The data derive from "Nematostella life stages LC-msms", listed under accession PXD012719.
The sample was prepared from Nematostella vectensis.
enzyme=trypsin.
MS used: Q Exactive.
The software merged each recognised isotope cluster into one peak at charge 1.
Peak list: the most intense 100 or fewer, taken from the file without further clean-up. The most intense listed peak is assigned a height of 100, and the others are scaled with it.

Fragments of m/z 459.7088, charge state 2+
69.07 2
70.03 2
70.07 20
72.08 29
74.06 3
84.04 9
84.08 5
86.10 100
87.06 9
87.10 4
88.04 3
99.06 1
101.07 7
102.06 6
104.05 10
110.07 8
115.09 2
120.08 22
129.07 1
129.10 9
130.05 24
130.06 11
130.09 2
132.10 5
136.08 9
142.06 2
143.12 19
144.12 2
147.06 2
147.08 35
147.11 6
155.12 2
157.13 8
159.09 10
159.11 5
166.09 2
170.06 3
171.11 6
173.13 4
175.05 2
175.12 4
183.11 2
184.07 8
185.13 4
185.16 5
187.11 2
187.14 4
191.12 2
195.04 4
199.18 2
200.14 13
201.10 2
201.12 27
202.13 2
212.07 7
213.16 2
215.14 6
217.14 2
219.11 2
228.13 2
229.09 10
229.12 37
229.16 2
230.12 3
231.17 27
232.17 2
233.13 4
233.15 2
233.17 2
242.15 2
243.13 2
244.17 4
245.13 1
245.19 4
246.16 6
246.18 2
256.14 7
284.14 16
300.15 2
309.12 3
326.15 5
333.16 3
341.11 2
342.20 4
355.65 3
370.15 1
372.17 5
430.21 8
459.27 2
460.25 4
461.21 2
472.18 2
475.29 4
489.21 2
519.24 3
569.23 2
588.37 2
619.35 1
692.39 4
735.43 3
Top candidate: NNPYPWQ, highly likely
Molecular formula: C43H55N11O12; Calculated mass: 917.4032 Da; Matched intensity: 24%; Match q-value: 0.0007; From protein: NADH dehydrogenase [ubiquinone] 1 alpha subcomplex subunit 4 (NEMVEDRAFT_v1g197216, A7RHJ0); Residues: 46-52; Taxon: Nematostella vectensis
Peak annotations: 147.08 y1 +Q, 333.16 y2 +W, 430.21 y3 +P, 229.09 b2 +NN, 326.15 b3 +P, 489.21 b4 +Y, 129.07 y1-H2O, 130.05 y1-NH3, 212.07 b2-NH3, 309.12 b3-NH3, 472.18 b4-NH3, 569.23 b5-NH3, 87.06 a1, 201.10 a2, 461.21 a4, 70.07 P immonium, 84.04 Q-NH3 immonium, 101.07 Q immonium, 136.08 Y immonium, 159.09 W immonium